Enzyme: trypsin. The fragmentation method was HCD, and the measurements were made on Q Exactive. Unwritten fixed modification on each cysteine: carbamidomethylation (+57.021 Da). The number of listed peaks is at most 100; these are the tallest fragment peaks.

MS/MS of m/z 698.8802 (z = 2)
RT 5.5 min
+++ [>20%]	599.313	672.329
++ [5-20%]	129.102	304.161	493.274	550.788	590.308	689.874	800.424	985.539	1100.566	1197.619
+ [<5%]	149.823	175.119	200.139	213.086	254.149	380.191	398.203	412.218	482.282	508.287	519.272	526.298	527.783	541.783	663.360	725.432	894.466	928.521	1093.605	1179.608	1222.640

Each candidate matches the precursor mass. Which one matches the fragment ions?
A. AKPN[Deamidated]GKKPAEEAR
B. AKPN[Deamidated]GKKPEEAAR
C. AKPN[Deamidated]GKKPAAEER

Which one? C, AKPN[Deamidated]GKKPAAEER.

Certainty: 99%
Peak identities: 175.119 -> y1 | 200.139 -> b2 | 213.086 -> int PN[Deamidated] | 304.161 -> y2 | 398.203 -> int KPN[Deamidated]G | 412.218 -> b4 | 493.274 -> y9++ | 526.298 -> int PN[Deamidated]GKK | 541.783 -> y10-H2O++ | 550.788 -> y10++ | 590.308 -> y11-H2O++ | 599.313 -> y11++ | 663.360 -> y12++ | 672.329 -> y6 | 689.874 -> p-H2O++ | 725.432 -> b7 | 800.424 -> y7 | 928.521 -> y8 | 985.539 -> y9 | 1093.605 -> b11 | 1100.566 -> y10 | 1179.608 -> y11-H2O | 1197.619 -> y11 | 1222.640 -> b12